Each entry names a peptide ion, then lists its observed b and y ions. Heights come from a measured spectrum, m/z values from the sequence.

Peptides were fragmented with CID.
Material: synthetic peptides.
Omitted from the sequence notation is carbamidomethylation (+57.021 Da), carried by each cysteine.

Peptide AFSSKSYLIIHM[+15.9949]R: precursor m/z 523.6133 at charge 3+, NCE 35
* 161.58=0.001 [y2++]
* 175.12=0.017 [y1]
* 219.11=0.075 [b2]
* 230.11=0.053 [y3++]
* 261.14=0.002 [b5++]
* 286.65=0.114 [y4++]
* 304.66=0.008 [b6++]
* 306.14=0.026 [b3]
* 322.15=0.081 [y2]
* 343.19=0.073 [y5++]
* 386.19=0.001 [b7++]
* 393.18=0.016 [b4]
* 399.74=0.023 [y6++]
* 442.73=0.036 [b8++]
* 459.21=0.426 [y3]
* 481.27=0.027 [y7++]
* 499.27=0.034 [b9++]
* 555.81=0.015 [b10++]
* 572.30=0.401 [y4]
* 588.83=0.058 [y9++]
* 608.30=0.006 [b6]
* 624.34=0.057 [b11++]
* 632.35=0.136 [y10++]
* 675.86=1.000 [y11++]
* 685.38=0.137 [y5]
* 697.86=0.015 [b12++]
* 771.37=0.057 [b7]
* 798.47=0.020 [y6]
* 884.45=0.232 [b8]
* 961.53=0.008 [y7]
* 997.54=0.157 [b9]
* 1048.56=0.011 [y8]
* 1110.62=0.033 [b10]
* 1176.66=0.002 [y9]

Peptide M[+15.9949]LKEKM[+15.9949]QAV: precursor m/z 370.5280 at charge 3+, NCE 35
* 118.09=0.096 [y1]
* 189.12=0.023 [y2]
* 195.11=0.001 [b3++]
* 261.13=0.022 [b2]
* 296.66=0.007 [y5++]
* 323.68=0.031 [b5++]
* 361.18=0.049 [y6++]
* 389.22=0.024 [b3]
* 397.20=0.003 [b6++]
* 425.23=0.072 [y7++]
* 461.23=0.079 [b7++]
* 464.22=0.002 [y4]
* 481.77=0.051 [y8++]
* 496.75=1.000 [b8++]
* 518.26=0.005 [b4]
* 592.31=0.003 [y5]
* 646.36=0.004 [b5]
* 721.35=0.009 [y6]
* 849.45=0.001 [y7]

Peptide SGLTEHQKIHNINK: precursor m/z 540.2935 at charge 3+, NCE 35
* 187.62=0.004 [y3++]
* 244.65=0.018 [y4++]
* 258.14=0.054 [b3]
* 261.16=0.042 [y2]
* 313.15=0.069 [b6++]
* 313.17=0.069 [y5++]
* 359.19=0.041 [b4]
* 369.72=0.049 [y6++]
* 374.24=0.023 [y3]
* 377.18=0.004 [b7++]
* 433.76=0.061 [y7++]
* 441.23=0.062 [b8++]
* 488.24=0.177 [b5]
* 488.28=0.177 [y4]
* 497.77=0.198 [b9++]
* 497.79=0.198 [y8++]
* 566.30=0.214 [b10++]
* 566.32=0.214 [y9++]
* 623.32=0.060 [b11++]
* 625.29=0.227 [b6]
* 625.34=0.227 [y5]
* 630.84=0.118 [y10++]
* 679.86=0.082 [b12++]
* 681.37=1.000 [y11++]
* 736.88=0.403 [b13++]
* 737.91=0.265 [y12++]
* 738.43=0.273 [y6]
* 753.35=0.038 [b7]
* 766.42=0.107 [y13++]
* 866.52=0.023 [y7]
* 881.45=0.042 [b8]
* 994.53=0.021 [b9]
* 994.58=0.021 [y8]
* 1131.59=0.006 [b10]
* 1131.64=0.006 [y9]
* 1245.63=0.001 [b11]
* 1260.68=0.001 [y10]